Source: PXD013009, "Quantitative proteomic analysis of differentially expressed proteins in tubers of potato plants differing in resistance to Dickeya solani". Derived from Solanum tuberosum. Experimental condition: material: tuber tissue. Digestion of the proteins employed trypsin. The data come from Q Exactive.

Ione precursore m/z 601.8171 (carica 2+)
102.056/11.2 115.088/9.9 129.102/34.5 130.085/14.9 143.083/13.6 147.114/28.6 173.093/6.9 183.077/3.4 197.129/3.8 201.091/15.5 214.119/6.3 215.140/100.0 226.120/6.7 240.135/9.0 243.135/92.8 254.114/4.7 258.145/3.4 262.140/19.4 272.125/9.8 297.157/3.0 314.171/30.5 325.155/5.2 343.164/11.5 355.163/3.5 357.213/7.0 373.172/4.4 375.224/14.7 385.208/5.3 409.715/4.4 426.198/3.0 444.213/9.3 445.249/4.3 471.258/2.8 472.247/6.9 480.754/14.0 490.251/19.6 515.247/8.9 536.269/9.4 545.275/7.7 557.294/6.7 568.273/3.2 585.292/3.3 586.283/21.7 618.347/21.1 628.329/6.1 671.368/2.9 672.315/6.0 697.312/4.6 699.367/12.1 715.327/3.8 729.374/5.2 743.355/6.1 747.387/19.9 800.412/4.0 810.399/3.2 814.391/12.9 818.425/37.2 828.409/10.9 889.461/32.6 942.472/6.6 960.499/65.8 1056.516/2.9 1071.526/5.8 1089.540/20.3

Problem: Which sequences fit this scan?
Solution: IEAAAEKDIDK [0.99]

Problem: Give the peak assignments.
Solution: 102.056: imm(E) | 115.088: int. AA-CO | 129.102: y1-H2O | 130.085: y1-NH3 | 143.083: int. AA | 147.114: y1 | 214.119: int. AAA | 215.140: a2 | 240.135: int. EK-H2O | 243.135: b2 | 254.114: int. EAA-H2O | 258.145: int. EK | 262.140: y2 | 272.125: int. EAA | 314.171: b3 | 343.164: int. EAAA | 355.163: int. EKD-H2O | 357.213: y3-H2O | 373.172: int. EKD | 375.224: y3 | 385.208: b4 | 409.715: y7^2 | 472.247: y4-H2O | 480.754: y9^2 | 490.251: y4 | 536.269: y10-H2O^2 | 545.275: y10^2 | 557.294: a6 | 585.292: b6 | 618.347: y5 | 729.374: y6-H2O | 747.387: y6 | 800.412: y7-H2O | 810.399: b8-H2O | 818.425: y7 | 828.409: b8 | 889.461: y8 | 960.499: y9 | 1056.516: b10 | 1071.526: y10-H2O | 1089.540: y10

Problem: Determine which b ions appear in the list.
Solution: b2, b3, b4, b6, b8 and b10.